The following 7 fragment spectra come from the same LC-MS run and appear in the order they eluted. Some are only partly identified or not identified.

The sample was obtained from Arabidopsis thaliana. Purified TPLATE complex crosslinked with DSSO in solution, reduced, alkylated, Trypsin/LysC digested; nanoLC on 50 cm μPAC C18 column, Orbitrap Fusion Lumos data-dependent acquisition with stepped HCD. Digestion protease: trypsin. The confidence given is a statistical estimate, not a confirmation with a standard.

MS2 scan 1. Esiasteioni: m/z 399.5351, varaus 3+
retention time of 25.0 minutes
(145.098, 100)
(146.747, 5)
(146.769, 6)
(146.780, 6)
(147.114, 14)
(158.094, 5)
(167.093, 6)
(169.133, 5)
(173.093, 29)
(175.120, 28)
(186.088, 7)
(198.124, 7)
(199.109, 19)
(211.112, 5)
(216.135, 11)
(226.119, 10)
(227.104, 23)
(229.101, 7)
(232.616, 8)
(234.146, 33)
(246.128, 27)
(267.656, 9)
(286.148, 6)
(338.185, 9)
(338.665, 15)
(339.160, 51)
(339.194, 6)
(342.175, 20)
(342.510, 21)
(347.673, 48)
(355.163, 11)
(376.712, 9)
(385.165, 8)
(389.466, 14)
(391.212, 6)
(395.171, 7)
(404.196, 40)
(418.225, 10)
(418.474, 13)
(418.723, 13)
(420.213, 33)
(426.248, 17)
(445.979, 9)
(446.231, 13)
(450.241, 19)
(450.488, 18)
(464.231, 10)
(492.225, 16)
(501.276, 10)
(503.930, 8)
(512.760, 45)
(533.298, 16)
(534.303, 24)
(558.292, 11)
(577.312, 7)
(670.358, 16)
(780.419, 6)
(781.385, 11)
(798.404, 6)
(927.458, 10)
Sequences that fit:
1. TAPEQHIGESK | 0.99
Monoisotopic mass: 1195.5833 Da
Peaks accounted for: 145.098 = a2; 147.114 = y1; 173.093 = b2; 216.135 = y2-H2O; 234.146 = y2; 342.175 = y9^3; 342.510 = y9^3+i; 355.163 = PEQ internal; 395.171 = EQH internal; 420.213 = y4; 464.231 = y8^2; 492.225 = PEQH internal; 512.760 = y9^2; 533.298 = y5; 670.358 = y6; 781.385 = y7-NH3; 798.404 = y7; 927.458 = y8

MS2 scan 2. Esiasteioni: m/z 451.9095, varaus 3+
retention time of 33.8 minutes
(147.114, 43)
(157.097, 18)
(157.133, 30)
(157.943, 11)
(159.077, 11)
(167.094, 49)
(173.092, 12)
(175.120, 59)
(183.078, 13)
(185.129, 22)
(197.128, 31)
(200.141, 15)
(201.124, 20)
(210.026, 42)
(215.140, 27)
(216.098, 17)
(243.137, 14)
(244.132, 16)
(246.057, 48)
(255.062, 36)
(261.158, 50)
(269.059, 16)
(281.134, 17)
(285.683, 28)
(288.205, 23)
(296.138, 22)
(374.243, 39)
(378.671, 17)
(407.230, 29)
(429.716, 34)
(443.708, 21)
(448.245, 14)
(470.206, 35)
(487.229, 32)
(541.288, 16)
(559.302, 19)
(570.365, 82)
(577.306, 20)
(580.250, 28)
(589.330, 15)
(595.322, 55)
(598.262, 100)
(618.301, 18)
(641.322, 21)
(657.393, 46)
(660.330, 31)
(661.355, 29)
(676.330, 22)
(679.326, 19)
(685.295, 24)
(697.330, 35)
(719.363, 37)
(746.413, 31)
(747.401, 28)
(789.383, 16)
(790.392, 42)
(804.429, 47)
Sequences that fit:
1. H(+57.02)TSSQVSPVINK | 0.50
2. (+57.02)-HTSSQVSPVINK | 0.25
3. another sequence or form | 0.25
Peaks accounted for (first sequence): 147.114 = y1; 167.094 = a1; 244.132 = y2-NH3; 261.158 = y2; 285.683 = y5^2; 296.138 = b2; 374.243 = y3; 470.206 = b4; 570.365 = y5; 580.250 = b5-H2O; 598.262 = b5; 657.393 = y6; 679.326 = b6-H2O; 697.330 = b6

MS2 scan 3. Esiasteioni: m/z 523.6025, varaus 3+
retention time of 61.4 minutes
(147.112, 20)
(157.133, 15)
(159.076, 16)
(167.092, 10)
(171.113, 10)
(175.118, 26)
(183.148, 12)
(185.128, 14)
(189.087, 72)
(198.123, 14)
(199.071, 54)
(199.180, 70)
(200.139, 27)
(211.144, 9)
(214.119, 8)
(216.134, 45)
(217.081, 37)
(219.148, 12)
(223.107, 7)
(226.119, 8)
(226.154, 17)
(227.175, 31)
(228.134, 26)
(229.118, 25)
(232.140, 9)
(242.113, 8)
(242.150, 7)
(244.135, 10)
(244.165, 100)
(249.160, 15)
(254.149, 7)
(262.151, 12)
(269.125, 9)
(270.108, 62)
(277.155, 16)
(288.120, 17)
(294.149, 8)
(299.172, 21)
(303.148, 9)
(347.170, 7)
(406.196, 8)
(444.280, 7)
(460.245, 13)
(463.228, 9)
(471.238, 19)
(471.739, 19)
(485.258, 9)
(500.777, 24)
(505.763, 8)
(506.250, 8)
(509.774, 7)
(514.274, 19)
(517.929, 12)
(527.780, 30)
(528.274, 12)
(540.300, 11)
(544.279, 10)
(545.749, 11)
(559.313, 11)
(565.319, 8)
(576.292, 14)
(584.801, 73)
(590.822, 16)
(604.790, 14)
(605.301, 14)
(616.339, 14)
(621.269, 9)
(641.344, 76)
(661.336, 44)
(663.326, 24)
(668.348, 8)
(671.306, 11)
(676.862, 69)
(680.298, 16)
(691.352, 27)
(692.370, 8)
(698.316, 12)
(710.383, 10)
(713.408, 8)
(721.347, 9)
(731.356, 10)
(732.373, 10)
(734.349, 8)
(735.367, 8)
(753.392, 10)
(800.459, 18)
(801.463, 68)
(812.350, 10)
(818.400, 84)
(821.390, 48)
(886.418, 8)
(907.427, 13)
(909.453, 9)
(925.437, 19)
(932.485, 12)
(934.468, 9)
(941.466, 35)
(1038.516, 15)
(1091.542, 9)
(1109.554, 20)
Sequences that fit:
1. DTALNISTH(+57.02)DSIPK | 0.65
2. DTALNISTHD(+57.02)SIPK | 0.10
3. another sequence or form | 0.25
Peaks accounted for (first sequence): 147.112 = y1; 189.087 = a2; 199.071 = b2-H2O; 217.081 = b2; 226.154 = y2-H2O; 244.165 = y2; 270.108 = b3-H2O; 288.120 = b3; 299.172 = ALN internal; 444.280 = y4; 471.238 = y8^2; 471.739 = y8^2+i; 485.258 = y13^3; 517.929 = prec-NH3^3; 527.780 = y9^2; 559.313 = y5; 576.292 = y10-NH3^2; 584.801 = y10^2; 641.344 = y11^2; 663.326 = b12^2; 668.348 = y12-NH3^2; 676.862 = y12^2; 735.367 = y6-H2O; 753.392 = y6; 941.466 = y8

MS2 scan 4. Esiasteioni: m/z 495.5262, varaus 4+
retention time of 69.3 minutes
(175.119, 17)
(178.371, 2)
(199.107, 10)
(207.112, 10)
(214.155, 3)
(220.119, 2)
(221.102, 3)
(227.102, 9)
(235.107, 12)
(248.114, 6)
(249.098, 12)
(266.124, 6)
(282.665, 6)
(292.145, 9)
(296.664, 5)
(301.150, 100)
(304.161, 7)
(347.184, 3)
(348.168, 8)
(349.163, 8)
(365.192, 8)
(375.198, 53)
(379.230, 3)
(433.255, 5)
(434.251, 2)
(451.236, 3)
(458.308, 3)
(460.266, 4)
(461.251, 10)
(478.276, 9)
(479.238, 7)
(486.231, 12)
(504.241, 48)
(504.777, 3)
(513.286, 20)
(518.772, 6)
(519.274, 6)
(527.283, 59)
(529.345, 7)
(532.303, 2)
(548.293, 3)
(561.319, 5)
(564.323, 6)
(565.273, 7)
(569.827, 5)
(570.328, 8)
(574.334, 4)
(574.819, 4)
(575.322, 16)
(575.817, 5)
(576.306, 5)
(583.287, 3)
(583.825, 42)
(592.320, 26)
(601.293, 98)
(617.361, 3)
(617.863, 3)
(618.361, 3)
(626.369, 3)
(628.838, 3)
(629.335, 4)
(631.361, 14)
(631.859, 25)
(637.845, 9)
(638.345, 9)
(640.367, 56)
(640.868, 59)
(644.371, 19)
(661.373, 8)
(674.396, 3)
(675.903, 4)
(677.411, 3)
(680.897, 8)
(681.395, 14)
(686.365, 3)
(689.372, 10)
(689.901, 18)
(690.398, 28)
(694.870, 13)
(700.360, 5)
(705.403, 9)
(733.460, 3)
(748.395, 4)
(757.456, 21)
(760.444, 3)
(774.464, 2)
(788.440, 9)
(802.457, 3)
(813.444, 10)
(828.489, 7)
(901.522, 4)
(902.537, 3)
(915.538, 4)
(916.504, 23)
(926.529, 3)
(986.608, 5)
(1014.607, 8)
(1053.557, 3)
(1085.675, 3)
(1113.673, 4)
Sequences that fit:
1. QKIELKD(-18.01)IIESVPEAER | 0.20
2. QKIELKDIIES(-18.01)VPEAER | 0.05
3. QKIE(-18.01)LKDIIESVPEAER | 0.05
4. QKIELKDIIE(-18.01)SVPEAER | 0.05
5. another sequence or form | 0.65
Peaks accounted for (first sequence): 175.119 = y1; 199.107 = PE-CO internal; 227.102 = PE internal; 292.145 = y5-H2O^2; 301.150 = y5^2; 304.161 = y2; 375.198 = y3; 460.266 = b12^3; 486.231 = y4-H2O; 504.241 = y4; 583.287 = y5-H2O; 601.293 = y5; 631.361 = b11-H2O^2; 640.367 = b11^2; 640.868 = b11^2+i; 680.897 = b12-H2O^2; 689.901 = b12^2; 690.398 = b12^2+i; 700.360 = y6

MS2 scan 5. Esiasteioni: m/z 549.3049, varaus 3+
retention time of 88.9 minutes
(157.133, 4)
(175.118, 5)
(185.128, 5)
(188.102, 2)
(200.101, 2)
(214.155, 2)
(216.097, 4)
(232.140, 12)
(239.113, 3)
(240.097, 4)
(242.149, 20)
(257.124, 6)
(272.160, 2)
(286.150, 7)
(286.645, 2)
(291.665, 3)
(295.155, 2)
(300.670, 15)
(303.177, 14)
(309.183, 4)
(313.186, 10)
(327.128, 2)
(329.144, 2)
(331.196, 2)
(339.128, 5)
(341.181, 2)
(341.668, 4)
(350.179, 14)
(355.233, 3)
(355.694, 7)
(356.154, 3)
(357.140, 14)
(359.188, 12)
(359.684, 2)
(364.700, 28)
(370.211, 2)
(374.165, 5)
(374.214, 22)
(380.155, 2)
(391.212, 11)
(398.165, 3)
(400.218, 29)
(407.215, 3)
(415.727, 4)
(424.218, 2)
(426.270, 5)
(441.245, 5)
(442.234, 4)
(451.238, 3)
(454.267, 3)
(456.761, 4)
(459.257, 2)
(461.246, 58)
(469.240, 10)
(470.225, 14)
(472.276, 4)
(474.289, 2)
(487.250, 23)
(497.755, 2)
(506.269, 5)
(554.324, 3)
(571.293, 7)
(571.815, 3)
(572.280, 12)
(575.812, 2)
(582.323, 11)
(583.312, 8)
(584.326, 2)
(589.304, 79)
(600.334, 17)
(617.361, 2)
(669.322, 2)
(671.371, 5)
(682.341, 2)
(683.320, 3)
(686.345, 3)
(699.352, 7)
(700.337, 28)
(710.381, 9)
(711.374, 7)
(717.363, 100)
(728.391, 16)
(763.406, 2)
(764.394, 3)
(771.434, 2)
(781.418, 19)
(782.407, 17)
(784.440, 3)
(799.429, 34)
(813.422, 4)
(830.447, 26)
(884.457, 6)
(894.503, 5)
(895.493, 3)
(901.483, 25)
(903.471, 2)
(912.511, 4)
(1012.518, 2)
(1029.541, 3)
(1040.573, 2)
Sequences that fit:
1. LQINQIHAE(-18.01)IEDLK | 0.40
2. LQINQIHAEIED(-18.01)LK | 0.05
3. another sequence or form | 0.55
Peaks accounted for (first sequence): 214.155 = a2; 242.149 = b2; 300.670 = y5-NH3^2; 309.183 = y5^2; 355.233 = b3; 355.694 = y6-H2O^2; 364.700 = y6^2; 391.212 = y7-H2O^2; 400.218 = y7^2; 415.727 = b7-NH3^2; 487.250 = y4-NH3; 506.269 = b9-H2O^2; 571.815 = b10^2; 589.304 = y10^2; 600.334 = y5-NH3; 617.361 = y5; 710.381 = y6-H2O; 711.374 = y6-NH3; 728.391 = y6; 781.418 = y7-H2O; 782.407 = y7-NH3; 799.429 = y7; 830.447 = b7-NH3; 901.483 = b8-NH3; 1012.518 = b9-NH3; 1029.541 = b9

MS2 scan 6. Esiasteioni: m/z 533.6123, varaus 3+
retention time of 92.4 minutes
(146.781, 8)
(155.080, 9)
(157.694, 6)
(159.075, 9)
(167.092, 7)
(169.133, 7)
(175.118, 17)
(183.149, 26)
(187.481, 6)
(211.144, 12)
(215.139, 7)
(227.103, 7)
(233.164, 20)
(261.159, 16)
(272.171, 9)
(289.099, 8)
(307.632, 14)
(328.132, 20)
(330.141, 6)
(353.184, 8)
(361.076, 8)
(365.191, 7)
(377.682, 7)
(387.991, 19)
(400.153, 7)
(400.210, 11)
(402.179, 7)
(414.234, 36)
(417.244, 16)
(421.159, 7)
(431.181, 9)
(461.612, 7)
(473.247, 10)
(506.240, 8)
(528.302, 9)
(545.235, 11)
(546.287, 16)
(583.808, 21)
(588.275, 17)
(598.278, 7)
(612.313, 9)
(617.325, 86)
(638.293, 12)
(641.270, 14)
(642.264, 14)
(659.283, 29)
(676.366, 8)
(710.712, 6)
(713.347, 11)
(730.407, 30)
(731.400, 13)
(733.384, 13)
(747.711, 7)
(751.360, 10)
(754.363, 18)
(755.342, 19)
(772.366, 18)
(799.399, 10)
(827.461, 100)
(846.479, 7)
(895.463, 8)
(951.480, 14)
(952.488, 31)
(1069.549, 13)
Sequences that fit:
1. (+43.01)-QELMNLPIAELER | 0.70
2. another sequence or form | 0.30
Peaks accounted for: 175.118 = y1; 183.149 = LP-CO internal; 211.144 = LP internal; 414.234 = y7^2; 417.244 = y3; 545.235 = b4; 546.287 = y4; 617.325 = y5; 641.270 = b5-H2O; 659.283 = b5; 730.407 = y6; 754.363 = b6-H2O; 755.342 = b6-NH3; 772.366 = b6; 827.461 = y7

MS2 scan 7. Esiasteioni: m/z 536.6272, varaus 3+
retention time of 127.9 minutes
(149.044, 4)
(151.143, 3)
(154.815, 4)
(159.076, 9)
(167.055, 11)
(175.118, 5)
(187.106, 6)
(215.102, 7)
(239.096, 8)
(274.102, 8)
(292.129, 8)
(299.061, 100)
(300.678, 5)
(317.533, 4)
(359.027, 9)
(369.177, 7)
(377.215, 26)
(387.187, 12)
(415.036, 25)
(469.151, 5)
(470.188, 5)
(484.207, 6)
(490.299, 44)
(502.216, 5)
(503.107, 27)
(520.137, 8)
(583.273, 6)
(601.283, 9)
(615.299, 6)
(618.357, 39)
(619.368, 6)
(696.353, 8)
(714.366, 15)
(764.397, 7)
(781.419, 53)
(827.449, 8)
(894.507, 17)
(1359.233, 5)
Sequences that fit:
1. VDLSE(+57.02)ILYQITTR | 0.55
2. (+57.02)-VDLSEILYQITTR | 0.10
3. another sequence or form | 0.35
Peaks accounted for (first sequence): 175.118 = y1; 187.106 = a2; 215.102 = b2; 274.102 = SE(+57.02) internal; 292.129 = YQ internal; 300.678 = y5-H2O^2; 369.177 = LSE(+57.02)-H2O internal; 377.215 = y3; 387.187 = LSE(+57.02) internal; 490.299 = y4; 502.216 = DLSE(+57.02) internal; 583.273 = b5-H2O; 601.283 = b5; 618.357 = y5; 696.353 = b6-H2O; 714.366 = b6; 764.397 = y6-NH3; 781.419 = y6; 827.449 = b7; 894.507 = y7